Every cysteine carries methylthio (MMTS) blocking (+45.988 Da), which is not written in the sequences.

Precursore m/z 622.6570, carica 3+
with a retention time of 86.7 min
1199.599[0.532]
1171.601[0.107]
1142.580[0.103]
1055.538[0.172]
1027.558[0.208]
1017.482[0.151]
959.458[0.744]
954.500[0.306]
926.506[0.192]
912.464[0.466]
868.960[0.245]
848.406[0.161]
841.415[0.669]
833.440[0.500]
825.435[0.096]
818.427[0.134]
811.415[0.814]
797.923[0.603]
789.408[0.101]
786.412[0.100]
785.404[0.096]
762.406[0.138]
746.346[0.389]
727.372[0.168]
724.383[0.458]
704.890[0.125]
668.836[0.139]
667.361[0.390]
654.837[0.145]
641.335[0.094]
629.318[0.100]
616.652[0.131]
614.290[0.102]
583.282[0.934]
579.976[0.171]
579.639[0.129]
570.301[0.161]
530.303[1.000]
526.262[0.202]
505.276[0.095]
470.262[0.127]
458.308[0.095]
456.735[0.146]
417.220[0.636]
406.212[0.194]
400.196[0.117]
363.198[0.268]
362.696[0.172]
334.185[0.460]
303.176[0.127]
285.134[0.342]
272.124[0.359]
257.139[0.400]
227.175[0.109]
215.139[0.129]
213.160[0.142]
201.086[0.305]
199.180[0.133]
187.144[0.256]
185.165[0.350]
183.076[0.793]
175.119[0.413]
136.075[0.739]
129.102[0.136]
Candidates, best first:
* [Acetyl]-SAAADRLNLTSGHLNAGR, 0.99
Modified residues: acetylation on the N-terminus | Calculated mass: 1864.9504 Da | Cleavages seen: 16 of 17 | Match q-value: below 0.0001 | Source protein: Glycerol-3-phosphate dehydrogenase [NAD(+)] 1 (GPD1, Q00055) | Residues: 2-19 | Organism: Saccharomyces cerevisiae | Residues whose order the peaks leave open: A16-G17
Annotation: 175.119 [y1]; 183.076 [b2-H2O]; 187.144 [internal LT-CO]; 201.086 [b2]; 215.139 [internal LT]; 257.139 [y5-NH3++]; 272.124 [b3]; 303.176 [y3]; 334.185 [y6++]; 362.696 [y7++]; 400.196 [y4-NH3]; 406.212 [y8++]; 417.220 [y4]; 456.735 [y9++]; 530.303 [y5]; 570.301 [y11++]; 579.639 [y17+++]; 579.976 [y17+++ M+1]; 614.290 [b6]; 616.652 [prec-H2O+++]; 667.361 [y6]; 668.836 [b13++]; 704.890 [y13++]; 724.383 [y7]; 727.372 [b7]; 762.406 [y14++]; 789.408 [y15-NH3++]; 797.923 [y15++]; 811.415 [y8]; 833.440 [y16++]; 841.415 [b8]; 868.960 [y17++]; 912.464 [y9]; 926.506 [a9]; 954.500 [b9]; 1055.538 [b10]; 1142.580 [b11]; 1171.601 [a12]; 1199.599 [b12]

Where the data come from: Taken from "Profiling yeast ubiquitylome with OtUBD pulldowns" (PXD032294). Sample: Saccharomyces cerevisiae. The peptides come from proteins digested with trypsin. Mass spectrometer used: Q Exactive.